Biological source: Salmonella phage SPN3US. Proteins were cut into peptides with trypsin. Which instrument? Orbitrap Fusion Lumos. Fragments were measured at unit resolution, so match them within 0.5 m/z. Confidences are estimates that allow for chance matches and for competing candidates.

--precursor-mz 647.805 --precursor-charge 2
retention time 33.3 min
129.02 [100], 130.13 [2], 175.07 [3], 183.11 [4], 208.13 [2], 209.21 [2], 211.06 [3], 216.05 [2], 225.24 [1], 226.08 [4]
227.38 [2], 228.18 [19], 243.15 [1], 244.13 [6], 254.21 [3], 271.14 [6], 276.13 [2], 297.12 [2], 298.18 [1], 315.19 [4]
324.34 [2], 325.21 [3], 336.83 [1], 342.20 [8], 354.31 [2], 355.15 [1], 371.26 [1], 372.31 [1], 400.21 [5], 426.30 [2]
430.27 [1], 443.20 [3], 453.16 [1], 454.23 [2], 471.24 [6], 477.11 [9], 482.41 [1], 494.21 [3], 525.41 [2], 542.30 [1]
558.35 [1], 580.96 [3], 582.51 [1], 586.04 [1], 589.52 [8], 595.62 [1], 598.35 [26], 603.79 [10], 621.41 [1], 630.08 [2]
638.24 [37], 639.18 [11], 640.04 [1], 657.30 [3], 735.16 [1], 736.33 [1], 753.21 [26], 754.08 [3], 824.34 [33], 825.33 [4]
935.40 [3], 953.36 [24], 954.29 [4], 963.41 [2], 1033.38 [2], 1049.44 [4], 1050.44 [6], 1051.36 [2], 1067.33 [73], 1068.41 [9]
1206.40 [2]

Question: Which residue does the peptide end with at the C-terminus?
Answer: R (arginine).

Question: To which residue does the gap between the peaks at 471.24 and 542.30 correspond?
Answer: The distance between the peaks is 71.06, which fits the residue mass of alanine (A), 71.04.

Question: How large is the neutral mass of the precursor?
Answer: 1293.595 Da = 2 × (m/z − 1.00728).

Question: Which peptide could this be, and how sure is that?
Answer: VKNEADGSW[+31.9898]TR 90%

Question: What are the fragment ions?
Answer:
y9	1067.33
y5	638.24
y7	824.34
y10^2	598.35
y6	753.21
y8	953.36
b2	228.18
y5+i	639.18
y9+i	1068.41
y8^2 or y3-NH3	477.11
b3	342.20
b4	471.24
y9-NH3	1050.44
y7+i	825.33
y8+i	954.29
y9-H2O	1049.44
y6+i	754.08
y1	175.07
a4	443.20
b6	657.30
y8-H2O	935.40
y3	494.21
b2-NH3	211.06
b3-NH3	325.21
y2	276.13
b4-NH3	454.23
y9-NH3+i	1051.36
b5	542.30

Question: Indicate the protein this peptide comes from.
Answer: Putative major capsid protein (SPN3US_0075, G5DEG8), residues 641 to 651.